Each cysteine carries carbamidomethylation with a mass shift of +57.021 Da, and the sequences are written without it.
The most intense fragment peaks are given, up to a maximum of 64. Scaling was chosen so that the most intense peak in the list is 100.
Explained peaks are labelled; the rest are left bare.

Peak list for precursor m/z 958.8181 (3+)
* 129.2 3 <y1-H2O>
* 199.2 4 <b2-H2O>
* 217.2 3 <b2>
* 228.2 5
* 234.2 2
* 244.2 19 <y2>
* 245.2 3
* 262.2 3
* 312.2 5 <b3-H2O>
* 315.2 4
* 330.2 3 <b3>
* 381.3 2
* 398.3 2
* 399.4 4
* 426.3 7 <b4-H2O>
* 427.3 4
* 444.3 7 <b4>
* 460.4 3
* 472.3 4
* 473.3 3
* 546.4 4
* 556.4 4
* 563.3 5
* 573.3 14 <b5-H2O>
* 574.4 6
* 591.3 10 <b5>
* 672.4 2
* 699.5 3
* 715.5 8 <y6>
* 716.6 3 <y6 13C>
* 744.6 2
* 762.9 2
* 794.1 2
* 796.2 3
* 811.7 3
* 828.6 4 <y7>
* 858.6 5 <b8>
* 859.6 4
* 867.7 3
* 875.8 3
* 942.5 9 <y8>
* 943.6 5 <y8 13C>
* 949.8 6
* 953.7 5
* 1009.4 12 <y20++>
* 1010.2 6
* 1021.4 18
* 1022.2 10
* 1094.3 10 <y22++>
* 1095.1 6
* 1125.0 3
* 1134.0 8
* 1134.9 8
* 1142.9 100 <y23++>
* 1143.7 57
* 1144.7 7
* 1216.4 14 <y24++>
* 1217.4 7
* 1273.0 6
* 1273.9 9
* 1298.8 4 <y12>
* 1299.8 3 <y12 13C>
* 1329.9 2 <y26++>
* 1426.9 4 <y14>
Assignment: ESLNFPGLGPLHADGAGVSLNIQNNDPK
Assignment confidence: 99%
Calculated mass: 2873.4308 Da
Matched intensity: 51%
Backbone bonds with an ion: 12 of 27
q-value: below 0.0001
Precursor neutral mass: 2873.432 Da

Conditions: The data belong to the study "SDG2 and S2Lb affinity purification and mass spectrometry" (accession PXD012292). The analysed material came from Arabidopsis thaliana. Affinity purification-mass spectrometry was used to identify proteins interacting with the Arabidopsis histone H3K4 methyltransferase SDG2 and the COMPASS-like subunit S2Lb. Immunoprecipitates from myc-SDG2 and S2Lb-GFP expressing seedlings were compared with wild-type seedling controls across biological replicates. Anti-GFP or anti-MYC trap immunoprecipitation from 10-day-old seedlings in modified RIPA buffer; single SDS-PAGE gel slice, in-gel trypsin/LysC digestion; nanoLC C18 100-min gradient on Orbitrap Fusion, HCD MS/MS in ion trap. Conditions of this sample: material: seedlings; time: 10 days old. The digest was prepared with trypsin. Instrument used: Orbitrap Fusion. Low-resolution MS/MS; allow 0.5 m/z on fragment masses.